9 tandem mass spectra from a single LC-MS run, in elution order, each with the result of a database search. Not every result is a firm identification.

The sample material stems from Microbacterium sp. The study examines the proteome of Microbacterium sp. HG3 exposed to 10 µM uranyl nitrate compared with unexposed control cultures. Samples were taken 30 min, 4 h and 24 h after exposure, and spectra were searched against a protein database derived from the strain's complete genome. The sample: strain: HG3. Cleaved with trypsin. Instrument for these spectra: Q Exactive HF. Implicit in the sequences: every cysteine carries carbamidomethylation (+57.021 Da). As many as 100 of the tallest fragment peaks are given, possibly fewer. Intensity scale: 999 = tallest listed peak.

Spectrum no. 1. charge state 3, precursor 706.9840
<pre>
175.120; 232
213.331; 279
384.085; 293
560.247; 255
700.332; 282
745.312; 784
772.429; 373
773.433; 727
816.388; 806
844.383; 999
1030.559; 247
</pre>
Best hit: TRADDEGVPTETM(ox)AQYYR (low, 60%)
Labelled peaks:
175.120 y1
700.332 y5
745.312 b7
816.388 a8
844.383 b8

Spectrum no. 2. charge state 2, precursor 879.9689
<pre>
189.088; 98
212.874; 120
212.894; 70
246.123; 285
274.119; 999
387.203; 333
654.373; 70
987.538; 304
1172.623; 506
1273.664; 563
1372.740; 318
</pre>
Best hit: SWIVTGGAGYIGSHVVR (high, 90%)
Labelled peaks:
246.123 a2
274.119 b2
387.203 b3
654.373 y6
987.538 y9
1172.623 y12
1273.664 y13
1372.740 y14

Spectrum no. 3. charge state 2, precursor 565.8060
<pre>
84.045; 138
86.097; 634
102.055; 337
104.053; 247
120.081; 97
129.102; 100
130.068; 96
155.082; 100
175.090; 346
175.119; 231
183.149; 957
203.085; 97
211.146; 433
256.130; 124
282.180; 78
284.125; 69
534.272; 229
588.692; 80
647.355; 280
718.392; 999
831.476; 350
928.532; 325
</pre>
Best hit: MAPLALEMVR (very high, 99%)
Labelled peaks:
84.045 E-H2O immonium
86.097 L/I immonium
102.055 E immonium
104.053 M immonium
175.090 a2
175.119 y1
183.149 internal-PL-CO
203.085 b2
211.146 internal-PL
282.180 internal-APL
534.272 y4
647.355 y5
718.392 y6
831.476 y7
928.532 y8

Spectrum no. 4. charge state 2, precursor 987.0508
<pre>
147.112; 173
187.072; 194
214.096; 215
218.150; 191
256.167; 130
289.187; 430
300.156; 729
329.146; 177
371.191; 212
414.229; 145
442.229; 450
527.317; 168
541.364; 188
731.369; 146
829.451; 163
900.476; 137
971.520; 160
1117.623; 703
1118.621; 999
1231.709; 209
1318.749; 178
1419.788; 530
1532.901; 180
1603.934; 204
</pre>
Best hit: GEIAALTSLPKDELFVAAK (high, 90%)
Labelled peaks:
147.112 y1
187.072 b2
218.150 y2
256.167 internal-IAA
289.187 y3
300.156 b3
371.191 b4
442.229 b5
1117.623 y10

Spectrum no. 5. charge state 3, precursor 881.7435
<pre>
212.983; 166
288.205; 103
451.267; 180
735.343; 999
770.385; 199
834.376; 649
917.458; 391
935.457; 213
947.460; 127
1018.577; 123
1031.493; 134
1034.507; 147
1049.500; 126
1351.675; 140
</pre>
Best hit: REQYAADITYGTNNEFGFDYLR (high, 90%)
Labelled peaks:
288.205 y2
451.267 y3
770.385 y6
834.376 b7
917.458 y7
947.460 b8

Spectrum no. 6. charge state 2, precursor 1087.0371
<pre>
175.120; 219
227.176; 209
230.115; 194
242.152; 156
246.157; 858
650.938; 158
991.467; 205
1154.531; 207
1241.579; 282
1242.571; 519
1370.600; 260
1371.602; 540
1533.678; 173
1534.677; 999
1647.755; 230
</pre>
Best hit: LIATGALYESYSTAEEIDAR (high, 90%)
Labelled peaks:
175.120 y1
227.176 b2
230.115 internal-ATG
242.152 internal-GAL
246.157 y2
991.467 y9
1154.531 y10
1241.579 y11
1370.600 y12
1533.678 y13

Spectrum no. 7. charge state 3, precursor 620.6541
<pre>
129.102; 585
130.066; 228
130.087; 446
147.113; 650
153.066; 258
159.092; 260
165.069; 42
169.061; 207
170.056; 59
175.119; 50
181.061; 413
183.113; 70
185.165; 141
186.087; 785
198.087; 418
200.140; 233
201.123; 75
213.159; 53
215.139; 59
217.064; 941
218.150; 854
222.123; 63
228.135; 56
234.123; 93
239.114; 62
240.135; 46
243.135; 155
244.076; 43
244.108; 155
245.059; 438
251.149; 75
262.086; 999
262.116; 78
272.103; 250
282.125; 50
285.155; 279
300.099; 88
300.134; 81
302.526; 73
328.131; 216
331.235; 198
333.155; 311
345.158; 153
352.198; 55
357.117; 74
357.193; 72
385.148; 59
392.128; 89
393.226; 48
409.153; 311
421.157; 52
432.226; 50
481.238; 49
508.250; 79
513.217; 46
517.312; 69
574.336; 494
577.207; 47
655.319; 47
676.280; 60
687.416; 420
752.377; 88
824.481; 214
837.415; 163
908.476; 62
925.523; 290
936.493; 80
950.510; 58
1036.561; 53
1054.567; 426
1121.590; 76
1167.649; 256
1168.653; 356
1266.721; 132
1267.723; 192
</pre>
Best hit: M(ox)NFGQVLETHLGWIAK (very high, 99%)
Labelled peaks:
129.102 y1-H2O
130.087 y1-NH3
147.113 y1
159.092 W immonium
185.165 internal-VL-CO
186.087 internal-GQ
198.087 b2-CH4SO
200.140 y2-H2O
201.123 y2-NH3
213.159 internal-VL
215.139 internal-LE-CO
218.150 y2
228.135 internal-QV
234.123 internal-NF-CO
239.114 internal-TH
243.135 internal-LE
244.076 b2-H2O
244.108 internal-GW
245.059 b2-NH3
251.149 internal-HL
262.086 b2
262.116 internal-NF
285.155 internal-GQV
331.235 y3
333.155 internal-FGQ
345.158 b3-CH4SO
352.198 internal-THL
357.193 internal-LGW
392.128 b3-NH3
409.153 b3
432.226 internal-FGQV
481.238 internal-LETH
517.312 y4
574.336 y5
577.207 b5-NH3
676.280 b6-NH3
687.416 y6
824.481 y7
925.523 y8
1036.561 y9-H2O
1054.567 y9
1167.649 y10
1168.653 y10 M+1
1266.721 y11
1267.723 y11 M+1

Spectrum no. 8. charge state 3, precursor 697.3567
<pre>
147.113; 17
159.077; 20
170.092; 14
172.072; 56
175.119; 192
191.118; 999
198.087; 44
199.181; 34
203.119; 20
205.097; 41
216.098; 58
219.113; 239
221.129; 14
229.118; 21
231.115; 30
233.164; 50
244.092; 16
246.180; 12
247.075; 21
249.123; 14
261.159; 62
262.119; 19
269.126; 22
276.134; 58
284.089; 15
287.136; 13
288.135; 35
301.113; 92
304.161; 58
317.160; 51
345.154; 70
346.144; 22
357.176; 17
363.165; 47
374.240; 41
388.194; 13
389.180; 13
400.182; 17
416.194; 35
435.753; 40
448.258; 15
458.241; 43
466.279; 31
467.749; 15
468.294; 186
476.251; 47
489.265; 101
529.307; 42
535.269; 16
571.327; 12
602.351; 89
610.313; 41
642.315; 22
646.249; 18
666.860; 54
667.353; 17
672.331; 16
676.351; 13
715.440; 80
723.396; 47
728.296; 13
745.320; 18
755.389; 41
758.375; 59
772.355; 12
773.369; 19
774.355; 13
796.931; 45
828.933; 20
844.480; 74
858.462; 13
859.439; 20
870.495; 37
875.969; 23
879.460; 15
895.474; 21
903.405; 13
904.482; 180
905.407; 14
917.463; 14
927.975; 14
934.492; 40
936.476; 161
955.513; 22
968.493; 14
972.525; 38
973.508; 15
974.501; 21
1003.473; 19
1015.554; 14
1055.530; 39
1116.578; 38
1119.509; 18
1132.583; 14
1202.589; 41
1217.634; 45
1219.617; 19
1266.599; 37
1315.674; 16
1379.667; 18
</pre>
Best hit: AFGGTFLIFSDYM(ox)RPPVR (very high, 99%)
Labelled peaks:
159.077 internal-GT
175.119 y1
191.118 a2
198.087 internal-GGT-H2O
205.097 internal-FG
216.098 internal-GGT
219.113 b2
221.129 internal-TF-CO
233.164 internal-FL-CO
249.123 internal-TF
261.159 internal-FL
262.119 internal-FGG
276.134 b3
363.165 internal-FGGT
416.194 b5-H2O
435.753 y7-CH4SO++
467.749 y7++
468.294 y4
610.313 y10-CH4SO++
642.315 y10++
676.351 b7-H2O
723.396 y12-CH4SO++
755.389 y12++
796.931 y13-CH4SO++
828.933 y13++
870.495 y7-CH4SO
879.460 y14++
904.482 y16-CH4SO++
917.463 y7-NH3
934.492 y7
936.476 y16++
1219.617 y10-CH4SO
1266.599 y10-NH3
1379.667 y11-NH3
Further peaks fit a co-eluting peptide: NGEVDMVETGSQELIDQVK (3+, m/z 697.67): y1 147.113, b2 172.072, y2 246.180, b3 301.113, y3 374.240, b4 400.182, y4 489.265, y5 602.351, b6 646.249, y6 715.440, b7 745.320, y7 844.480, y11 1217.634

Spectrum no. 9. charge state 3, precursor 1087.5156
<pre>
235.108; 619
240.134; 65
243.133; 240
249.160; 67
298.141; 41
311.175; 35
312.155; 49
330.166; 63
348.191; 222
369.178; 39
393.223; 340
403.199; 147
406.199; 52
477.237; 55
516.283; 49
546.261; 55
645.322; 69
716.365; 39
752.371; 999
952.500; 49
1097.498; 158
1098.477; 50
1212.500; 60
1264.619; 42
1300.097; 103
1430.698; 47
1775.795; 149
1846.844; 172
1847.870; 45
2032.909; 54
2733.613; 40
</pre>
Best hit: AYLESVAPDLLERVEAYEDETDPFDAFR (high, 90%)
Labelled peaks:
235.108 b2
243.133 internal-LE
312.155 internal-LES-H2O
330.166 internal-LES
348.191 b3
393.223 y3
406.199 internal-YLE
477.237 b4
546.261 b5-H2O
645.322 b6-H2O
716.365 b7-H2O
752.371 y6
1097.498 y9
1212.500 y10